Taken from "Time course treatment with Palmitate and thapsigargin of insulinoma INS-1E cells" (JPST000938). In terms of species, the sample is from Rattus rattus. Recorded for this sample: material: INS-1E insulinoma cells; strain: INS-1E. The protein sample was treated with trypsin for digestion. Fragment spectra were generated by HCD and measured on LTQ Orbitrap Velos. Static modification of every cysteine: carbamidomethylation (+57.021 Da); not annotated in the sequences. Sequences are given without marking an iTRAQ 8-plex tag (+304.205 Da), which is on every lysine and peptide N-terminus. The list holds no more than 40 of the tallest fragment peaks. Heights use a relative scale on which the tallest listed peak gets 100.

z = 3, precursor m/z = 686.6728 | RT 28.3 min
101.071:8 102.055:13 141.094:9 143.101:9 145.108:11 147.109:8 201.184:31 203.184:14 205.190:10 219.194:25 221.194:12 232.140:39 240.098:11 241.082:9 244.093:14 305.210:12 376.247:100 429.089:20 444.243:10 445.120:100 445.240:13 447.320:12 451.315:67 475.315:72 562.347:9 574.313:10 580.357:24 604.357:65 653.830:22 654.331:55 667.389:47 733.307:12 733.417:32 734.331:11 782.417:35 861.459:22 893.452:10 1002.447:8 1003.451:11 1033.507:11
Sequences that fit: {"AVEEQGDDQDSEK": "very high"}
Mods: only the fixed ones | Elemental formula: C70[13C]14H136N22[15N]2O35 | Calculated monoisotopic mass: 2057.0010 Da | Mass error: -2.2 ppm | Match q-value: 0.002 | Source protein: Heterogeneous nuclear ribonucleoprotein U-like 2 (Hnrnpul2, D4ABT8)
Fragment assignments:
101.071 8 immonium Q
102.055 13 immonium E
141.094 9 unknown
143.101 9 unknown
145.108 11 unknown
147.109 8 unknown
201.184 31 unknown
203.184 14 unknown
205.190 10 unknown
219.194 25 unknown
221.194 12 unknown
232.140 39 unknown
240.098 11 unknown
241.082 9 unknown
244.093 14 int(DQ)
305.210 12 whole tag
376.247 100 b1
429.089 20 unknown
444.243 10 unknown
445.120 100 unknown
445.240 13 unknown
447.320 12 a2
451.315 67 y1
475.315 72 b2
562.347 9 y2-H2O
574.313 10 unknown
580.357 24 y2
604.357 65 b3
653.830 22 unknown
654.331 55 unknown
667.389 47 y3
733.307 12 unknown
733.417 32 unknown
734.331 11 unknown
782.417 35 y4
861.459 22 b5
893.452 10 y5-NH3
1002.447 8 unknown
1003.451 11 unknown
1033.507 11 b7